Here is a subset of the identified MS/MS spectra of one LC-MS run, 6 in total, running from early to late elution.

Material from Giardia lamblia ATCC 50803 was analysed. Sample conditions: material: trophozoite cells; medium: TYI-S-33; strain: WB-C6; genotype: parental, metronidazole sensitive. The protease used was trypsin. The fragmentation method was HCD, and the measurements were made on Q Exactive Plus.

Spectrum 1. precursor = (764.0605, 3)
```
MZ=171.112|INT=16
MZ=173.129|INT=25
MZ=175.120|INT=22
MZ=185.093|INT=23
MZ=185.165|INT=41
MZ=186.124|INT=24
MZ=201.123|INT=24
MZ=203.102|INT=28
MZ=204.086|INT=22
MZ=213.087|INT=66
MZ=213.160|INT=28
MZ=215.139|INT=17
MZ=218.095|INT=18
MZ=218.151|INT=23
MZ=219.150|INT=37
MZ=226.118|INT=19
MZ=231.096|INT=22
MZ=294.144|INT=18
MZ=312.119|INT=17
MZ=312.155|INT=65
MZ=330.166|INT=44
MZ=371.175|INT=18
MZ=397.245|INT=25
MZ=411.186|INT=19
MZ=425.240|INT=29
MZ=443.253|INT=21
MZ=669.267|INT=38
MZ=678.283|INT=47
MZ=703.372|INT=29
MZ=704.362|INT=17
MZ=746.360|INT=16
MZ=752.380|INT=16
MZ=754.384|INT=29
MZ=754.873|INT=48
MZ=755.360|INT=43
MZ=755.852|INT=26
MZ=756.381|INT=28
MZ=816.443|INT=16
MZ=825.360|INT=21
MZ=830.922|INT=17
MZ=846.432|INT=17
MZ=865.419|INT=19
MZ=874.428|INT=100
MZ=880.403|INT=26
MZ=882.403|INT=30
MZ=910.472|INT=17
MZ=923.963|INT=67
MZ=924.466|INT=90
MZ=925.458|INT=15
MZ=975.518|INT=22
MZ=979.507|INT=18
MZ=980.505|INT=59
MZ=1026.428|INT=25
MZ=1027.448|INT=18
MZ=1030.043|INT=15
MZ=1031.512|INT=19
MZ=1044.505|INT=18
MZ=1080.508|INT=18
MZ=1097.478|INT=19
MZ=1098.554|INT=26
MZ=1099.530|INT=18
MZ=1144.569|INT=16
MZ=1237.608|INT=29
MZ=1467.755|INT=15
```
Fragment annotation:
218.151,y2 +AK
703.372,y7
816.443,y8 +I
979.507,y9 +Y
1237.608,y11 +EE
874.428,y16^2
923.963,y17^2 +V
980.505,y18^2 +L
1030.043,y19^2 +V
231.096,b2 +ET
330.166,b3 +V
443.253,b4 +L
924.466,b9
201.123,y2-NH3
865.419,y16-H2O^2
213.087,b2-H2O
312.155,b3-H2O
425.240,b4-H2O
203.102,a2
171.112,int(IG)
185.165,int(VL-CO)
213.160,int(VL)
Assignment: ETVLVGSTHKEEYIGDEALAK via the M+1 peak
Estimated confidence: almost certain, 99%
Alternatives: none found

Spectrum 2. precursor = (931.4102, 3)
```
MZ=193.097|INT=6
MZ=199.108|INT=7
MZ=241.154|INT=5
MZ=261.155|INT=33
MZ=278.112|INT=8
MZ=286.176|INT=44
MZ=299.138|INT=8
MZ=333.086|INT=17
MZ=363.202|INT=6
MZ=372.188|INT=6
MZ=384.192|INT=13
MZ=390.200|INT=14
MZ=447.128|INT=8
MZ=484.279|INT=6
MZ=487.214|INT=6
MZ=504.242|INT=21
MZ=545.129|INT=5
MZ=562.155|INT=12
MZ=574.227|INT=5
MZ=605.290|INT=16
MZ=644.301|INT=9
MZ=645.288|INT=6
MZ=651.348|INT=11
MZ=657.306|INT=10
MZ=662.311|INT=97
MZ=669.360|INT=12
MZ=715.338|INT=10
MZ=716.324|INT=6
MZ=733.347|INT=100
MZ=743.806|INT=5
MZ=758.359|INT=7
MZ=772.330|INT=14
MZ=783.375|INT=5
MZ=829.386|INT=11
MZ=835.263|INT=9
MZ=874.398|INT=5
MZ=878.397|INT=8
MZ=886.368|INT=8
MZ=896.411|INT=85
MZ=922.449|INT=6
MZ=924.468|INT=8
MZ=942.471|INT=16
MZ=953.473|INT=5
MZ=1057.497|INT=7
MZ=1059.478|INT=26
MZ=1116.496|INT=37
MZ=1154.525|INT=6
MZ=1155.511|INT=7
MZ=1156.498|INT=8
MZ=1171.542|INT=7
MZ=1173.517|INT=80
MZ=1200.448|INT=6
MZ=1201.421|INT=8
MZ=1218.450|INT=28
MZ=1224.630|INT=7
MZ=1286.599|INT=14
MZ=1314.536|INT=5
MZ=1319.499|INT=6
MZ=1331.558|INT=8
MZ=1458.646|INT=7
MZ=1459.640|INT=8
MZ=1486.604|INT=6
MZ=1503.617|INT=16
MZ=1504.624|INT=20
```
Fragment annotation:
261.155,y3 +GGK
390.200,y4 +E
504.242,y5 +N
605.290,y6 +T
662.311,y7 +G
733.347,y8 +A
896.411,y9 +Y
1059.478,y10 +Y
1116.496,y11 +G
1173.517,y12 +G
1286.599,y13 +L
1458.646,y15 +GD
286.176,b3 +ALT
484.279,b5 +PT
669.360,b7 +GQ
829.386,b8 +C(cam)
942.471,b9 +I
1057.497,b10 +D
1171.542,b11 +N
1503.617,b14 +C(cam)GD
372.188,y4-H2O
487.214,y5-NH3
644.301,y7-H2O
645.288,y7-NH3
715.338,y8-H2O
716.324,y8-NH3
878.397,y9-H2O
1155.511,y12-H2O
1156.498,y12-NH3
651.348,b7-H2O
924.468,b9-H2O
1154.525,b11-NH3
1314.536,b12-NH3
1486.604,b14-NH3
199.108,int(TP)
278.112,int(GGY)
333.086,int(C(cam)GD)
447.128,int(DNC(cam)G)
657.306,int(PTGQC(cam)I)
1459.640,y15 iso1
1504.624,b14 iso1
Assignment: ALTPTGQC(cam)IDNC(cam)GDLGGYYAGTNEGGK via the M+3 peak
Estimated confidence: almost certain, 99%
Alternatives: none found

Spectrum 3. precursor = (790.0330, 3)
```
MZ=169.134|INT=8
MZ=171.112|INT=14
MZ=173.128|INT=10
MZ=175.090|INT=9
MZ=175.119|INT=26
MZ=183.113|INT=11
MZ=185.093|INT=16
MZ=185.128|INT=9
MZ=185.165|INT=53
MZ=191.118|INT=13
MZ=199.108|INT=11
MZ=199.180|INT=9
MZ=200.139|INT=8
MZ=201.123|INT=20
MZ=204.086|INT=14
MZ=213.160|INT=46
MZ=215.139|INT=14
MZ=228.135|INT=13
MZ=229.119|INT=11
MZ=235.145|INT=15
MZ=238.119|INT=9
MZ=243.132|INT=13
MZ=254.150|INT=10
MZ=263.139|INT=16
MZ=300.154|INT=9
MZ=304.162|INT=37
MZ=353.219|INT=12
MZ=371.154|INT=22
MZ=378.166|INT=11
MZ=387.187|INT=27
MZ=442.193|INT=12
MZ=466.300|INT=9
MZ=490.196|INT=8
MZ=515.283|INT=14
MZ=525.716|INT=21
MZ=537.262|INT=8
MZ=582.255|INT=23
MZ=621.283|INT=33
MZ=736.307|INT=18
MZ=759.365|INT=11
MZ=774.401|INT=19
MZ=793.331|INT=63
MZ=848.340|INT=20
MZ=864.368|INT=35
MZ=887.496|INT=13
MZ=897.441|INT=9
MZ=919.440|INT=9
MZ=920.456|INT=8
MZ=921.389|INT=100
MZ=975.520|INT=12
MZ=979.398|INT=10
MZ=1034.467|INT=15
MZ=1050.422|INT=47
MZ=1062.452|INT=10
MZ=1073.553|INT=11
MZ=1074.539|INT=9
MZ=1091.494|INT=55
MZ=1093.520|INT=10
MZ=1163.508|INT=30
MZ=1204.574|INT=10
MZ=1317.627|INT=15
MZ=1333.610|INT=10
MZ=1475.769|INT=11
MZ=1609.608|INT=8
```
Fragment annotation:
175.119,y1 +R
304.162,y2 +E
621.283,y5 +TTD
736.307,y6 +D
793.331,y7 +G
864.368,y8 +A
921.389,y9 +G
1034.467,y10 +L
1091.494,y11 +G
1204.574,y12 +L
848.340,b8
490.196,b9^2 +M
1050.422,b10 +A
525.716,b10^2
1163.508,b11 +L
582.255,b11^2
1333.610,b13 +LG
175.090,a2
171.112,int(LG)
185.128,int(AL)
228.135,int(GLG)
Assignment: AMSDKDEAMALLGLGAGDTTDER via the M+1 peak
Estimated confidence: almost certain, 99%
Alternatives: none found

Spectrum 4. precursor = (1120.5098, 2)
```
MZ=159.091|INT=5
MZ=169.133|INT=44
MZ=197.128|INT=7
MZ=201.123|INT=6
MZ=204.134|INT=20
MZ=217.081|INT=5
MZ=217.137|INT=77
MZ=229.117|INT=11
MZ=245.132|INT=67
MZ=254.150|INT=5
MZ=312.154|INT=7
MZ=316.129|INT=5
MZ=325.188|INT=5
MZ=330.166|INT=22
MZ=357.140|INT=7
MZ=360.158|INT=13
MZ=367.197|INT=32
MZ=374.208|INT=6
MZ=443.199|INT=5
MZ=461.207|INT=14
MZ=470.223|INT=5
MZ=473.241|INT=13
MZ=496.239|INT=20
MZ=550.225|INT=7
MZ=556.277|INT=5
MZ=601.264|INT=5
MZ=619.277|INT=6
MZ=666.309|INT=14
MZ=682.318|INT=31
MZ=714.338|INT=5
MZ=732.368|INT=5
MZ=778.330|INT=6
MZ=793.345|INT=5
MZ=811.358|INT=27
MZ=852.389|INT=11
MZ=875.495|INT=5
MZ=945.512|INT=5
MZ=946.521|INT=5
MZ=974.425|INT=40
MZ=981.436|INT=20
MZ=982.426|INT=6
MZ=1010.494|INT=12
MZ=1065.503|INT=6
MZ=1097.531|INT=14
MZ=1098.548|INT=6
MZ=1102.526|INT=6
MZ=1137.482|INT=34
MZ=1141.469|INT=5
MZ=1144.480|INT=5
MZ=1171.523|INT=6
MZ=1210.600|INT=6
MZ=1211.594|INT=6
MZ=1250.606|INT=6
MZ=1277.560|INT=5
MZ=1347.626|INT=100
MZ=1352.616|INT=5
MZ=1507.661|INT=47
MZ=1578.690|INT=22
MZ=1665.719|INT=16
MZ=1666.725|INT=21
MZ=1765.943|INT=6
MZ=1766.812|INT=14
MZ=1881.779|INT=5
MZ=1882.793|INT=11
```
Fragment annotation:
204.134,y2 +GK
367.197,y3 +Y
496.239,y4 +E
682.318,y5 +W
811.358,y6 +E
974.425,y7 +Y
1137.482,y8 +Y
1347.626,y10 +PI
1507.661,y11 +C(cam)
1578.690,y12 +A
1665.719,y13 +S
1881.779,y15 +DT
245.132,b2 +LM
473.241,b4 +LD
1102.526,b10
793.345,y6-H2O
556.277,b5-H2O
217.137,a2
201.123,int(LD-CO)
217.081,int(DT)
229.117,int(LD)
312.154,int(LDT-H2O)
316.129,int(EW)
330.166,int(LDT)
360.158,int(MLD)
374.208,int(PIY)
461.207,int(MLDT)
666.309,int(PIYYE)
852.389,int(PIYYEW)
159.091,imm W
1666.725,y13 iso1
1882.793,y15 iso1
Assignment: LMLDTSAC(cam)PIYYEWEYGK via the M+1 peak
Estimated confidence: almost certain, 99%
Alternatives: none found

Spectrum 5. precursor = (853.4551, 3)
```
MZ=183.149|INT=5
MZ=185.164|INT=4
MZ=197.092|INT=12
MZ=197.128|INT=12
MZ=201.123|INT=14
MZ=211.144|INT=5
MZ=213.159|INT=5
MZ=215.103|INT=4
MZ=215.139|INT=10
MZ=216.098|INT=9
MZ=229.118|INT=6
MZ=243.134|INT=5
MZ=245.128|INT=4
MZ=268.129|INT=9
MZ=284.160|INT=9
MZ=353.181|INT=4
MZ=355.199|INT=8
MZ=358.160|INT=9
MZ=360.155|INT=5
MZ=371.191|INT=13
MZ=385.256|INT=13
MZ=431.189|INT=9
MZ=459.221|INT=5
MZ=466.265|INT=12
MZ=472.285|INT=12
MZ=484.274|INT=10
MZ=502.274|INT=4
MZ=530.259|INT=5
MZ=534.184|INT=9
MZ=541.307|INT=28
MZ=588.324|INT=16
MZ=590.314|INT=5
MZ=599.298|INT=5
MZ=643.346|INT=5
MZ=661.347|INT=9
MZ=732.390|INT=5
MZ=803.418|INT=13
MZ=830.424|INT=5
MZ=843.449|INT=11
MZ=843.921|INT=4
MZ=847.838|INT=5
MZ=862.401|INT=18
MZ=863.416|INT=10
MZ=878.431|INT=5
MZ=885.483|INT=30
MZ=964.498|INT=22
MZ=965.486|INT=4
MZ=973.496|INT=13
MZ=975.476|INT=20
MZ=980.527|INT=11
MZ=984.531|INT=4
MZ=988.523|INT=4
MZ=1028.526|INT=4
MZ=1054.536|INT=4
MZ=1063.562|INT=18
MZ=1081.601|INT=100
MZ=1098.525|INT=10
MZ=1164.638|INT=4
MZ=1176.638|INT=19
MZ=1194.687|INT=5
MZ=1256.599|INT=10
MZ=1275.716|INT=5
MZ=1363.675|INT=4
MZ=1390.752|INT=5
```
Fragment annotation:
385.256,y3 +PLR
472.285,y4 +S
885.483,y8
984.531,y9 +V
1081.601,y10 +P
541.307,y10^2
1194.687,y11 +I
1028.526,y19^2
1363.675,b13
1176.638,y22-NH3^2
284.160,b3-H2O
371.191,b4-H2O
484.274,b5-H2O
1054.536,b11-NH3
355.199,int(LPSG)
Assignment: STLSLPSGLSQYEIPVGEQVSPLR via the M+1 peak
Estimated confidence: highly likely, 90%
Alternatives: none found

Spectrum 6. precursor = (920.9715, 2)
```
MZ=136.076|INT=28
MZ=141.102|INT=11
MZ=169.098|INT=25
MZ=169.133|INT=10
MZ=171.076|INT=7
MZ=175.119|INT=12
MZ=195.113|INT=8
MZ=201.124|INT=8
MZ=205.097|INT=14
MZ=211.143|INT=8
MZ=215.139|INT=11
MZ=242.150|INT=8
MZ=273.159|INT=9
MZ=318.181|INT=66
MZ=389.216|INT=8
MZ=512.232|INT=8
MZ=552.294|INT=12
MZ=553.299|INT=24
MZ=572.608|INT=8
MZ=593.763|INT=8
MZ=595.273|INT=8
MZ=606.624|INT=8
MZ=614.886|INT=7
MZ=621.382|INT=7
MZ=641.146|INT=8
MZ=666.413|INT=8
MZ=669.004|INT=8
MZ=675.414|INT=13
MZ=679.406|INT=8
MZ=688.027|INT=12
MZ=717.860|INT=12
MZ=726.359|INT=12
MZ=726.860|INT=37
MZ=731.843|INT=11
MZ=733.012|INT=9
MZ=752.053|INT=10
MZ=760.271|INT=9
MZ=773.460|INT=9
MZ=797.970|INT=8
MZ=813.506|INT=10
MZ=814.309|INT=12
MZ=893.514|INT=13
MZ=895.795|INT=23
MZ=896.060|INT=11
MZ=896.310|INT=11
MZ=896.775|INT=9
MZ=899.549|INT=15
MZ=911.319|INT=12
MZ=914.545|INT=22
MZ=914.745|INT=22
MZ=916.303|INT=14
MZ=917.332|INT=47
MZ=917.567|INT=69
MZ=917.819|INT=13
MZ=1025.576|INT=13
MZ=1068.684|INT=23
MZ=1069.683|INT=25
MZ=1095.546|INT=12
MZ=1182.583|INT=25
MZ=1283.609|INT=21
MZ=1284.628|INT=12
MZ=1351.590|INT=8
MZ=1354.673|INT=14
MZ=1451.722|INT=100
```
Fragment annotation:
175.119,y1 +R
552.294,y4 +FMV
1095.546,y9
1182.583,y10 +S
1283.609,y11 +T
1354.673,y12 +A
1451.722,y13 +P
726.359,y13^2
205.097,b2 +FG
318.181,b3 +L
389.216,b4 +A
717.860,y13-NH3^2
242.150,int(GLA)
553.299,y4 iso1
726.860,y13^2 iso1
Assignment: FGLAPATSSDLLDFMVR via the M+1 peak
Estimated confidence: almost certain, 99%
Alternatives: none found